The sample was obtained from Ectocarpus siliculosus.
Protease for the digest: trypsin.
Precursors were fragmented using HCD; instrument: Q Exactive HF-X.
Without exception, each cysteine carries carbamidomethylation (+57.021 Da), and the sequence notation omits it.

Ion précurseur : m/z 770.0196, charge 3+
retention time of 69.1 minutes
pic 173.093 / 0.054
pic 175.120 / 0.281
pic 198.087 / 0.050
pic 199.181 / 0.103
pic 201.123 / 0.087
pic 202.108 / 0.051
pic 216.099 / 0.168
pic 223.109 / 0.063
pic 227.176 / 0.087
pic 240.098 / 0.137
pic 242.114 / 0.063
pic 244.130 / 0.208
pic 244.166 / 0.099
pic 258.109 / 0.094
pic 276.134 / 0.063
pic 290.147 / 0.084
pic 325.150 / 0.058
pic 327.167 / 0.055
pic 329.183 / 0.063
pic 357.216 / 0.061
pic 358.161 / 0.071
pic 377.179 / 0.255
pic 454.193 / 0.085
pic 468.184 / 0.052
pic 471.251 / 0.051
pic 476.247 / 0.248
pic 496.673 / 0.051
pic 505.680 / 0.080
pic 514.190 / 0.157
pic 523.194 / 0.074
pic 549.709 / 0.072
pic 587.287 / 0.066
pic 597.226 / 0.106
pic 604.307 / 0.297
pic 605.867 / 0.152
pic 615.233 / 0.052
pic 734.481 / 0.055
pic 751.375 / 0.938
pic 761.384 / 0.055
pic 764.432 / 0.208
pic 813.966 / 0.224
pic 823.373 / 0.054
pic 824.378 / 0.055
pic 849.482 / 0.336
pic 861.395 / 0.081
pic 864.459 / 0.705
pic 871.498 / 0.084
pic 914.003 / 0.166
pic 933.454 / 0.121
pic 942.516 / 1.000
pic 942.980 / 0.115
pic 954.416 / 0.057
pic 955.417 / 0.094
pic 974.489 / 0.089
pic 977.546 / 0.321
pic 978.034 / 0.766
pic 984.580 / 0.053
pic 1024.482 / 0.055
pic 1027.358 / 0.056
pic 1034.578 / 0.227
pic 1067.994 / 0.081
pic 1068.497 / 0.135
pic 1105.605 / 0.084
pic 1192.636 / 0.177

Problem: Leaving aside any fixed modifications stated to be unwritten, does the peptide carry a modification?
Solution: None.

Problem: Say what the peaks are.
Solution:
751.38,y6
864.46,y7
977.55,y8
604.31,y5
175.12,y1
377.18,y3
476.25,y4
1192.64,y10
240.10,b2-18
597.23,b5-18
258.11,b2
290.15,y2
1105.61,y9
329.18,SQL internal
468.18,b4-18
615.23,b5

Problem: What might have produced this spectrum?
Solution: EQNNENDNSASQLLFQVSDR (confidence 99%)

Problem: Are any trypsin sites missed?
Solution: No missed sites.